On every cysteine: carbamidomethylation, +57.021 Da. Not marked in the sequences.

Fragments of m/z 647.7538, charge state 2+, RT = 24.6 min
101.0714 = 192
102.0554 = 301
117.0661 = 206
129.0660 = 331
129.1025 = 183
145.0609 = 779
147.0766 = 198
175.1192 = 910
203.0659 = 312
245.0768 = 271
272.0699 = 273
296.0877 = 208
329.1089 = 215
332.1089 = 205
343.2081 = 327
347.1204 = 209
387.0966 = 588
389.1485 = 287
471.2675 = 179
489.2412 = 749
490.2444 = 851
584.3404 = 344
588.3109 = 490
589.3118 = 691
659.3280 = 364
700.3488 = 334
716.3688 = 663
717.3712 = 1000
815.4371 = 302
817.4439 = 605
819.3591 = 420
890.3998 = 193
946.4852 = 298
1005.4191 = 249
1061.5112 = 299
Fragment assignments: [(175.1192, "y1 +R"), (343.2081, "y3 +PA"), (471.2675, "y4 +Q"), (659.3280, "y6 +GM"), (819.3591, "y7 +C"), (890.3998, "y8 +A"), (1005.4191, "y9 +D"), (272.0699, "b2-H2O"), (387.0966, "b3-H2O"), (102.0554, "a1"), (101.0714, "immonium Q")]
Candidates, best first: {"ECDACGMQPAR": "firm"}
PTMs: only the fixed ones | Molecular formula: C48H79N17O19S3 | Mass error: +2.3 ppm | Backbone bonds with an ion: 7 of 10 | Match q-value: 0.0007 | Protein match: Cartilage oligomeric matrix protein (COMP, F6U3D3) | Protein's organism: Equus caballus | Termini: one end was not made by the enzyme

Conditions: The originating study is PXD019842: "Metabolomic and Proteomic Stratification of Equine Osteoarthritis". Organism(s): Equus caballus. Recorded for this sample: material: synovial fluid; extract: ProteoMiner depleted. The digestion used trypsin. Tandem mass spectra were obtained on Q Exactive.